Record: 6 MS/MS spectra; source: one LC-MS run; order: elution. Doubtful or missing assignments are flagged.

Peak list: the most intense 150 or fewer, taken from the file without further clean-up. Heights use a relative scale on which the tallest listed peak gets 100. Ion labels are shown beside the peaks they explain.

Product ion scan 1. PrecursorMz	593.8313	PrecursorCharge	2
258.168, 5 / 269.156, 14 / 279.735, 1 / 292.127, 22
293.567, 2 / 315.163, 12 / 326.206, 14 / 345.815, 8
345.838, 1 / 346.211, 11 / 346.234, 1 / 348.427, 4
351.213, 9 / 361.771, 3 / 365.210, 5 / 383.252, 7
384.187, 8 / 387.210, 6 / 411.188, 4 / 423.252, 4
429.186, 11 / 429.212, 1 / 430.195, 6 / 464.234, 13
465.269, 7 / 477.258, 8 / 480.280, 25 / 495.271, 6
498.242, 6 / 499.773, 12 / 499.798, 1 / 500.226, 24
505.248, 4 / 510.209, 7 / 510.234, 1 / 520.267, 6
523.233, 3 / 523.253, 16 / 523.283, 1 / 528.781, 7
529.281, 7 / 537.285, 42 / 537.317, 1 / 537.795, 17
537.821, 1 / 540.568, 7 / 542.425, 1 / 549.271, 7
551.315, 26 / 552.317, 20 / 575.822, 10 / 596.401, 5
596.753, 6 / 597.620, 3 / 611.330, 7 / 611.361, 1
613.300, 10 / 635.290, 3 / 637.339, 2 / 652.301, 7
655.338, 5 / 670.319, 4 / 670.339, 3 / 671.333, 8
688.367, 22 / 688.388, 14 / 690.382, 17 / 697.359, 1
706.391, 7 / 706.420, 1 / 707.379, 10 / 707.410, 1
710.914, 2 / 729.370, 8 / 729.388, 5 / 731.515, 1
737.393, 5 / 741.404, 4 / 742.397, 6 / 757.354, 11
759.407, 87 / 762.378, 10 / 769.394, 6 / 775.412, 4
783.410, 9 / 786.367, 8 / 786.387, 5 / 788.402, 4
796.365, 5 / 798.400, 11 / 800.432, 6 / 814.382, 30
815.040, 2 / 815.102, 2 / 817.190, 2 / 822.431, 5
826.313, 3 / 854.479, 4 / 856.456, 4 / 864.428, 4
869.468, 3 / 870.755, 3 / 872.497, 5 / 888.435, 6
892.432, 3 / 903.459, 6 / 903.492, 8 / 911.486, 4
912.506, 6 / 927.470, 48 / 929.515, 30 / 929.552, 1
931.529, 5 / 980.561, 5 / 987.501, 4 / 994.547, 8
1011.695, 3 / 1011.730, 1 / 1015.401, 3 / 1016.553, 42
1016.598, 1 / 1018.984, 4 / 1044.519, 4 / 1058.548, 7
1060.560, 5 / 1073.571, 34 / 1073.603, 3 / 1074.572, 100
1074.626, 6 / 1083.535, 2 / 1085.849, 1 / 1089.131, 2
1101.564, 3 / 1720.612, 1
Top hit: no confident match
Observed mass: 1185.648 Da

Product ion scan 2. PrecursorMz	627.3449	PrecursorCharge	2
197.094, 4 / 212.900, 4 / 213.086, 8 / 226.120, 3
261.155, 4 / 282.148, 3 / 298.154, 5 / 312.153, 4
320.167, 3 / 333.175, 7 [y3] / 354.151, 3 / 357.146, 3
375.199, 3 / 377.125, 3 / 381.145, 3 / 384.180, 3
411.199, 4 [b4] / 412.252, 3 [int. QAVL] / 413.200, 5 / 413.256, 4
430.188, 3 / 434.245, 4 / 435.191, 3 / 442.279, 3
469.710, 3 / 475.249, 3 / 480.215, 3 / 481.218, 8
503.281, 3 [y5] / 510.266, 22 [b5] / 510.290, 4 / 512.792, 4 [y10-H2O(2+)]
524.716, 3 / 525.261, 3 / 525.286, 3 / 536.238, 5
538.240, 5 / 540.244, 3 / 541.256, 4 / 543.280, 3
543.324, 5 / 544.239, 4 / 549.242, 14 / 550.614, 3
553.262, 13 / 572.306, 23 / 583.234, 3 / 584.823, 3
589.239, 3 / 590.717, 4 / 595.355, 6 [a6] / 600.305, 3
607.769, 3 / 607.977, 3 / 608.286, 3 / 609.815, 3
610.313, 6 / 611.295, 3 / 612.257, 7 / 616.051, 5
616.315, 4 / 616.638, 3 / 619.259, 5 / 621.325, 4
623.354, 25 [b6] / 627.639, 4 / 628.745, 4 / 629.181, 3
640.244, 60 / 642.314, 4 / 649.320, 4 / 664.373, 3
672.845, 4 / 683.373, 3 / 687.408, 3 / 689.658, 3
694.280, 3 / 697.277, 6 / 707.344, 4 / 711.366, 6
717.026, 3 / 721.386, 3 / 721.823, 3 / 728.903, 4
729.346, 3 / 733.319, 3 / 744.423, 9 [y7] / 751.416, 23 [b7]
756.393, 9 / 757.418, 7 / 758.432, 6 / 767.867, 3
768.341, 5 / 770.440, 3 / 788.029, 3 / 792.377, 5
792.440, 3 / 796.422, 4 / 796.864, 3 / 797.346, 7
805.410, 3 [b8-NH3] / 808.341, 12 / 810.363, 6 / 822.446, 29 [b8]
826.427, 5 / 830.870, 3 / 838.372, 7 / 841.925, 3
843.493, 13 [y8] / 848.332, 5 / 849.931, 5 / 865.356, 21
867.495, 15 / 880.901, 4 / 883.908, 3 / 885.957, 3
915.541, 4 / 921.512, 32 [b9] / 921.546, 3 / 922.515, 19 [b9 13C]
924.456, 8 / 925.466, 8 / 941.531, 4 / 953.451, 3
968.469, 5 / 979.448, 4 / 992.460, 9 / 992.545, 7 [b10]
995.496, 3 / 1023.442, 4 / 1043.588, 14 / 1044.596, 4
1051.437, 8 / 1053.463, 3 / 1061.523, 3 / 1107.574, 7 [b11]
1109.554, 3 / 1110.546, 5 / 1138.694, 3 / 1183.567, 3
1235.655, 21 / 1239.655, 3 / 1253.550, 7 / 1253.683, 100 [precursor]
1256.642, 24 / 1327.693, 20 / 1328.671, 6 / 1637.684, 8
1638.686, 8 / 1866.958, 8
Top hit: QT[-18.0106]QAVLQAVADK
Probability correct: 35%
Observed mass: 1252.675 Da

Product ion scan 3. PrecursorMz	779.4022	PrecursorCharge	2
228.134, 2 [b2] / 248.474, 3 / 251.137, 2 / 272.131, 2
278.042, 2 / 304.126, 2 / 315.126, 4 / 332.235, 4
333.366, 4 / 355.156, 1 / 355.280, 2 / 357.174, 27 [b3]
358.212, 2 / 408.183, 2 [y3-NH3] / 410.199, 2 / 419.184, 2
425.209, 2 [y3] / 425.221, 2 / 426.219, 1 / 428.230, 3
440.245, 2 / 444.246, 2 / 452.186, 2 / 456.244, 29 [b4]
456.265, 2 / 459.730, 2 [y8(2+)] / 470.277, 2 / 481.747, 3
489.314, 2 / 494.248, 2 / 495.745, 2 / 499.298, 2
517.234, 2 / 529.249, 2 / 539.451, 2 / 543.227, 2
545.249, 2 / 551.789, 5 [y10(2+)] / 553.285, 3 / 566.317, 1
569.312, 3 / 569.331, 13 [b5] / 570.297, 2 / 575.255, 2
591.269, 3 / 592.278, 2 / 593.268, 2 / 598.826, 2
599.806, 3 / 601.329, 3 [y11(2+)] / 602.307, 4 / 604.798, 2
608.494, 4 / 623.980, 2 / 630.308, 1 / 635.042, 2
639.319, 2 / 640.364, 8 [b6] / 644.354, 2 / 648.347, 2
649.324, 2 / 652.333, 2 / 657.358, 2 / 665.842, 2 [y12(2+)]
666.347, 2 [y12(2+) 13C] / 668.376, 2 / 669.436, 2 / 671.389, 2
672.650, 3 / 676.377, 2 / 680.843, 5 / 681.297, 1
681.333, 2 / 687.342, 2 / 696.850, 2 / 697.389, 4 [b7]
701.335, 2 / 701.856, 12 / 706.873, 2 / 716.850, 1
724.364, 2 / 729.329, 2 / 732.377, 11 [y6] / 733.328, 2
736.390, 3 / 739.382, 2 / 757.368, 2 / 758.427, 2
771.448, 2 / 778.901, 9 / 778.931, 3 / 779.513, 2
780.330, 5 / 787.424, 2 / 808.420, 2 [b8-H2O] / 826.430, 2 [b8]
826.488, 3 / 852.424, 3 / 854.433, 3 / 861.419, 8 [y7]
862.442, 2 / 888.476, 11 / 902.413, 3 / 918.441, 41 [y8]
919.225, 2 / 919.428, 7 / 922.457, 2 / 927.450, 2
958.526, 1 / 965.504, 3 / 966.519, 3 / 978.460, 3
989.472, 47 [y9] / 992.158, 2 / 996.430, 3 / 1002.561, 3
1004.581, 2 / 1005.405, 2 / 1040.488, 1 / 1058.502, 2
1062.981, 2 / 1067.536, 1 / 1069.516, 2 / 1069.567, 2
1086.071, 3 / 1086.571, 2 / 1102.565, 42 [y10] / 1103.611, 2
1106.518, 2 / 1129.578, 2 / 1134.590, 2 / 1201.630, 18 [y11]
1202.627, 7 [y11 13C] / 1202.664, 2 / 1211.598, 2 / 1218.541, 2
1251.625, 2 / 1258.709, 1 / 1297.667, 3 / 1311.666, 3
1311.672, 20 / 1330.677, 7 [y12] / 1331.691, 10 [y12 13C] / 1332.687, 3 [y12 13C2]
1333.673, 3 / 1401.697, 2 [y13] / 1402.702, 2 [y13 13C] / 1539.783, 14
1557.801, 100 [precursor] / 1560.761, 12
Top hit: [+57.0215]-VAEVLAGEGHLYSR
Probability correct: 70%
Observed mass: 1556.790 Da

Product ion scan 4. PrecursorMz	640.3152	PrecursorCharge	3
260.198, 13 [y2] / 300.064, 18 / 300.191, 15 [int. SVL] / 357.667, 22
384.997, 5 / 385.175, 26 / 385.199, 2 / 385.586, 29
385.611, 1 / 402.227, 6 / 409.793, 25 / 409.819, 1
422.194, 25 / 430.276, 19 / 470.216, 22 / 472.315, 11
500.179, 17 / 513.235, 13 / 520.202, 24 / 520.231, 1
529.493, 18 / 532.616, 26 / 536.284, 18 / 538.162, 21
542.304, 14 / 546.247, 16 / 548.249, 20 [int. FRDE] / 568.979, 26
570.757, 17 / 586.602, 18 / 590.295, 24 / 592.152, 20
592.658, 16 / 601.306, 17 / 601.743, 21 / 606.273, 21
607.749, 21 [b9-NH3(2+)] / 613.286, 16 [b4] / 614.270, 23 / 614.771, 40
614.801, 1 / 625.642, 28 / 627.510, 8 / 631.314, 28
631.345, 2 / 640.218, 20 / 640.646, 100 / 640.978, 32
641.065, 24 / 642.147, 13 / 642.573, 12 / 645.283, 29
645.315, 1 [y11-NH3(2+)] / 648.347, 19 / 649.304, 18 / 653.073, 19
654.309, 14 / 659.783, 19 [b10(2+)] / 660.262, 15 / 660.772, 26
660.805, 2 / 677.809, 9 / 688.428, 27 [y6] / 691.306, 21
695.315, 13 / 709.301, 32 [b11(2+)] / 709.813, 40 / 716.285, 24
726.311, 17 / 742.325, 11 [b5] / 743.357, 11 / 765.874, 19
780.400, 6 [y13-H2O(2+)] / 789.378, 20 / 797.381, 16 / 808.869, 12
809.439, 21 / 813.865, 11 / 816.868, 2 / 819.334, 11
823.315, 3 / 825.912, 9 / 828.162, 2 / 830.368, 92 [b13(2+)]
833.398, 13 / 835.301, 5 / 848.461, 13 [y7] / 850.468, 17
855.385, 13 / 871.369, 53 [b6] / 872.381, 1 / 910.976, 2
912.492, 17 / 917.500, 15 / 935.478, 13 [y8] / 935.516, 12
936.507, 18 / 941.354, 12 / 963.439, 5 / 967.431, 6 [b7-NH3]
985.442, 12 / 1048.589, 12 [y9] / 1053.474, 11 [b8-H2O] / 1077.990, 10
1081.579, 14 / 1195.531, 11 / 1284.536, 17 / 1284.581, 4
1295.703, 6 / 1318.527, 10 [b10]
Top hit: [+57.0215]-HFRDEELSC[+57.0215]SVLELK
Probability correct: 35%
Could also be: H[+57.0215]FRDEELSC[+57.0215]SVLELK (prob. 20%); HFRD[+57.0215]EELSC[+57.0215]SVLELK (prob. 10%)
Observed mass: 1917.924 Da

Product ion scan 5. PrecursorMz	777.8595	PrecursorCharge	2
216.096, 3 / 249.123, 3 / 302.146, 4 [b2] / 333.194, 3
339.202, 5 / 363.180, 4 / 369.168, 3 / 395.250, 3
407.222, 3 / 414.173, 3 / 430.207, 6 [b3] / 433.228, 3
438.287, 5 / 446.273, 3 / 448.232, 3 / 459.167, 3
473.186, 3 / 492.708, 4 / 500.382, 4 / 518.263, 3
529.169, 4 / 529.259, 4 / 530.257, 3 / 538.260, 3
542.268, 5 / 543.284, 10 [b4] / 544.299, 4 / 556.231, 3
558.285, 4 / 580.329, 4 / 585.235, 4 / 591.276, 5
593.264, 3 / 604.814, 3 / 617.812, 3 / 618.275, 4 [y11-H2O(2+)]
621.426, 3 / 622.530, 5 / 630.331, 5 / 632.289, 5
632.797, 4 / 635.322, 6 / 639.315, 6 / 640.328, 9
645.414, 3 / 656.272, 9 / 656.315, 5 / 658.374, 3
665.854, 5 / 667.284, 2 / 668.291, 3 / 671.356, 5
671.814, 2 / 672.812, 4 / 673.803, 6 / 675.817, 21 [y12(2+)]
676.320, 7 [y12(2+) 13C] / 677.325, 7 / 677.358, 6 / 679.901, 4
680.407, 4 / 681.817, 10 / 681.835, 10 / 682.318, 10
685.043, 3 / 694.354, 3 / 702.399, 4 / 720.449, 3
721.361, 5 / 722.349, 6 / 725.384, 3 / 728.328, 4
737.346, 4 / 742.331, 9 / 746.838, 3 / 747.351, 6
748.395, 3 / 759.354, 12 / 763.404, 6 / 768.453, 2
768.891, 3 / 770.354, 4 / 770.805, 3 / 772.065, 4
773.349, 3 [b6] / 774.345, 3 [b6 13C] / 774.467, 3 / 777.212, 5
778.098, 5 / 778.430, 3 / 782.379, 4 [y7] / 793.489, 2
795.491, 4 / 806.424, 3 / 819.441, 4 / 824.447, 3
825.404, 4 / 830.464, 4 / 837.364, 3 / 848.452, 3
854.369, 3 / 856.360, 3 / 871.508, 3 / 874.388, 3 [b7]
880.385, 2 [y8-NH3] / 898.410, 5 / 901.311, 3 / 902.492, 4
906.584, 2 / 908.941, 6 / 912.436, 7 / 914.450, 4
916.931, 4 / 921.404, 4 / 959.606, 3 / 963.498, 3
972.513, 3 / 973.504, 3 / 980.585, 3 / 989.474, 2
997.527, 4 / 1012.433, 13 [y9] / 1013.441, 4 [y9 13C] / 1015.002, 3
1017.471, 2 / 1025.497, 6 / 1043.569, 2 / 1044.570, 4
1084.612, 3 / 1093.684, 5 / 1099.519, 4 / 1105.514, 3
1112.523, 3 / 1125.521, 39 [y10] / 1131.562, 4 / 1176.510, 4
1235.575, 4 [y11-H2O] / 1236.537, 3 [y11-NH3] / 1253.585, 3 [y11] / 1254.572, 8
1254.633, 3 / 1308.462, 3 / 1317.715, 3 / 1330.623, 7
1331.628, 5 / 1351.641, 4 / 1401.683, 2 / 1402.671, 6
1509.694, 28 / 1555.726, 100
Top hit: [+57.0215]-FPQLDDTSFANSR
Probability correct: 90%
Formula: C67H99N19O24 | Intensity explained: 17% | Observed mass: 1553.704 Da | Order taken from the database: S8-R13

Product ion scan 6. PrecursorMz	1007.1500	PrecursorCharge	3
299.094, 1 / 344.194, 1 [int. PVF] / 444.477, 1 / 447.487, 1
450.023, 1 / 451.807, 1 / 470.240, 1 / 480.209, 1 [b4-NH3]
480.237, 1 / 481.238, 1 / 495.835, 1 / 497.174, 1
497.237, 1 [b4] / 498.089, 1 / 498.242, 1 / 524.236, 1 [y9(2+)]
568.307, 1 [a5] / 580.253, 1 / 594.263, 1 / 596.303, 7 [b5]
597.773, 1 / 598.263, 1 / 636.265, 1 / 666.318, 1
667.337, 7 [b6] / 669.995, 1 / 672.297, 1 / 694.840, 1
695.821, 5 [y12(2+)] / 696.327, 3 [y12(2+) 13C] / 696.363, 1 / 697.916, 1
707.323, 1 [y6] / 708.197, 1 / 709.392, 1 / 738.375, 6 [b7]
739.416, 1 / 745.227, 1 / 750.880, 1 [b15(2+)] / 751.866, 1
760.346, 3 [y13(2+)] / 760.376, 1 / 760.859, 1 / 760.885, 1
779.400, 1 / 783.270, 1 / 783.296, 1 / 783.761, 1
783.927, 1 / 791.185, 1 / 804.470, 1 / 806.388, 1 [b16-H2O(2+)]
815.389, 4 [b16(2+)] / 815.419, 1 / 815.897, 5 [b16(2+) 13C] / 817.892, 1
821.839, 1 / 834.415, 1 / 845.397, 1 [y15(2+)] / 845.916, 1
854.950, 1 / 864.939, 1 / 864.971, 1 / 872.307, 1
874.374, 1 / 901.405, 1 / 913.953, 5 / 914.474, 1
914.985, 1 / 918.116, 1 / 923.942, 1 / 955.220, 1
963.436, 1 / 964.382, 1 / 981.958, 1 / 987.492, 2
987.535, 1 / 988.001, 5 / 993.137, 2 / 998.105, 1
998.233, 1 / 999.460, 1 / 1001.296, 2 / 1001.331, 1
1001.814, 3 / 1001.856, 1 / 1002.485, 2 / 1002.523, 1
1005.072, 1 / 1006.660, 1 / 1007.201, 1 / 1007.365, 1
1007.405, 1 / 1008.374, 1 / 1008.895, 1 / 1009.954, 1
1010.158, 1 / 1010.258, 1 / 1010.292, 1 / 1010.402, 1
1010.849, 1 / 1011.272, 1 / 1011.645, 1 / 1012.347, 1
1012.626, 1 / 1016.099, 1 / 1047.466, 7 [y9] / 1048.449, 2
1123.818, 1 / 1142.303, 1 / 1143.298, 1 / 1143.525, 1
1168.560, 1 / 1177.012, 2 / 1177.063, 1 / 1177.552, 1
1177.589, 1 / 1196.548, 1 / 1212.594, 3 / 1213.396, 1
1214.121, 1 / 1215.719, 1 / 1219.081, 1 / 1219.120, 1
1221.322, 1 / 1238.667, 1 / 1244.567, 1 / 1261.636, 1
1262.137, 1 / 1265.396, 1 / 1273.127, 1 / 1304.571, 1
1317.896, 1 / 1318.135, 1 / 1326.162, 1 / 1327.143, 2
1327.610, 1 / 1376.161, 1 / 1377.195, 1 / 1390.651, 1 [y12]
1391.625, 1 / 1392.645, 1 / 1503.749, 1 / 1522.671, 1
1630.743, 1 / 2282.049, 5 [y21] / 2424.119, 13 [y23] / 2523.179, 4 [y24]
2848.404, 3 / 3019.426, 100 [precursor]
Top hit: [+57.0215]-DPVQVAAPSDHGVGIEPVFPENTENSEK
Probability correct: 35%
Observed mass: 3018.428 Da

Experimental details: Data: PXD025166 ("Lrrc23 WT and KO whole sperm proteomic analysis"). The sample is from Mus musculus. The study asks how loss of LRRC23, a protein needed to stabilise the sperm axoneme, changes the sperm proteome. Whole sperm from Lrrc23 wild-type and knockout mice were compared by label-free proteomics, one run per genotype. Sample details: material: sperm; genotype: wild type; extract: urea lysate, trypsin digest. Proteins were digested with trypsin. MS instrument: timsTOF Pro.